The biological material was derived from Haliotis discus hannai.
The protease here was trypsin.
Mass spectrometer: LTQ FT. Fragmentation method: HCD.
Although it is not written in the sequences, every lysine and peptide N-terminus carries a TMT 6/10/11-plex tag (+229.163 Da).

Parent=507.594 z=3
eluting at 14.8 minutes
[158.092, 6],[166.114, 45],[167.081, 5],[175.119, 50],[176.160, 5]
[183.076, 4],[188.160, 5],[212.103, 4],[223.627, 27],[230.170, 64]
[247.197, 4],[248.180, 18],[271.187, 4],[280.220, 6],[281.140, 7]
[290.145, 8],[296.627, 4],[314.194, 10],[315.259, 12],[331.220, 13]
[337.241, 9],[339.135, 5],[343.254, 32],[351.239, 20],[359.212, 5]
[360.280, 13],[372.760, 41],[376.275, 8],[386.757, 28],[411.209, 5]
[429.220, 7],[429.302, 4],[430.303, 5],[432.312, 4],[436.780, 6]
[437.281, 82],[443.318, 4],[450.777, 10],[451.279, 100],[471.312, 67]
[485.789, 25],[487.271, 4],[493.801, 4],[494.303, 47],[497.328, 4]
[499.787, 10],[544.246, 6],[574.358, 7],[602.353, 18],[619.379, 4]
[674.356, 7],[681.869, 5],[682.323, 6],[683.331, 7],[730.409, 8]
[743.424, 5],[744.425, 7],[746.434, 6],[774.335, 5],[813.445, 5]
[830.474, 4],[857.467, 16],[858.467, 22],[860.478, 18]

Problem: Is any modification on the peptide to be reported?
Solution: The answer is no.

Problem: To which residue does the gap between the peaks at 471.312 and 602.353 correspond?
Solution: The match is methionine (M): gap 131.041, residue mass 131.040.

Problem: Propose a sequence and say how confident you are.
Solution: IQMQTEDDRR (99%)

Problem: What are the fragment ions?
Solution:
m/z 175.119: y1
m/z 331.220: y2
m/z 166.114: y2²⁺
m/z 223.627: y3²⁺
m/z 281.140: y4²⁺
m/z 343.254: b1
m/z 471.312: b2
m/z 602.353: b3
m/z 730.409: b4
m/z 158.092: y1-NH3
m/z 314.194: y2-NH3
m/z 429.220: y3-NH3
m/z 544.246: y4-NH3
m/z 774.335: y6-NH3
m/z 813.445: b5-H2O
m/z 315.259: a1
m/z 443.318: a2
m/z 574.358: a3
m/z 230.170: whole tag

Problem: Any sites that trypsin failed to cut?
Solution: The enzyme failed to cut after R9, giving a count of 1.